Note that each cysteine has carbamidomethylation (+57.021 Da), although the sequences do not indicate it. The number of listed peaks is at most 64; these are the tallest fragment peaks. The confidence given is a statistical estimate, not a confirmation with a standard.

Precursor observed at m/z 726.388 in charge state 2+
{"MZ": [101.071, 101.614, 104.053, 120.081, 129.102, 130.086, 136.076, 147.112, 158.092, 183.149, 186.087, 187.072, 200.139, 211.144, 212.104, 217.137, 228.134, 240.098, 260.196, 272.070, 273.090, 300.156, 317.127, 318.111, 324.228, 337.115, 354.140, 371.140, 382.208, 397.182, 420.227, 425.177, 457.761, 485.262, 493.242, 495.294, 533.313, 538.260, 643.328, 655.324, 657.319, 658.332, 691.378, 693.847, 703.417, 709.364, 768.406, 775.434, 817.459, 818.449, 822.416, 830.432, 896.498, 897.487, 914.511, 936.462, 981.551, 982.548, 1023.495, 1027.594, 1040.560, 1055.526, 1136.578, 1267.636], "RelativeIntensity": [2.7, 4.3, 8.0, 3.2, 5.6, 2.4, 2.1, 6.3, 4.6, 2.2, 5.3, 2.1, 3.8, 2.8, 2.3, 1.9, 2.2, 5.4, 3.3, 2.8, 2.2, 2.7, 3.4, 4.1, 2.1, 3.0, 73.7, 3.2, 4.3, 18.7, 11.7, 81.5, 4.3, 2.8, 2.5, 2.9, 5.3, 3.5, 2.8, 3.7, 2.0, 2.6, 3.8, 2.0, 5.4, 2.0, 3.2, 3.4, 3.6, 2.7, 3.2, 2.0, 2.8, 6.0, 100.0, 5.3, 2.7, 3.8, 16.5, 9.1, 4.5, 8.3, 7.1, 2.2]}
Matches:
- [Gln->pyro-Glu]-QQNALPNGLICLK, very strong
Backbone bonds with an ion: 10 of 12
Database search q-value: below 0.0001
Stretches of unproven order: Q1-Q2, G8-L9
Peak labels:
y1 +K	147.112
y2 +L	260.196
y3 +C	420.227
y4 +I	533.313
y6 +GL	703.417
y7 +N	817.459
y8 +P	914.511
y8++	457.761
y9 +L	1027.594
b2 +[Gln->pyro-Glu]-QQ	240.098
b3 +N	354.140
b4 +A	425.177
b5 +L	538.260
y1-H2O	129.102
y1-NH3	130.086
y8-NH3	897.487
b3-NH3	337.115
a2	212.104
a4	397.182
int. NA-CO	158.092
int. LP-CO	183.149
int. NA	186.087
int. LP	211.144
int. LPNG	382.208
int. PNGLI	495.294
int. PNGLIC	655.324
imm Q	101.071
Likely interfering peptide: DAMLSNMACSLIK/2 at m/z 727.35, with b2 187.072, b3 318.111, y6 691.378, y7 822.416, y8 936.462, y9 1023.495, y10 1136.578

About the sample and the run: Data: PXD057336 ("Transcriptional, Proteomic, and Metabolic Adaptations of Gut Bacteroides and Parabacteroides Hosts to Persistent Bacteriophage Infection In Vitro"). The digesting enzyme was trypsin. Instrument = Orbitrap Exploris 480; fragmentation = HCD.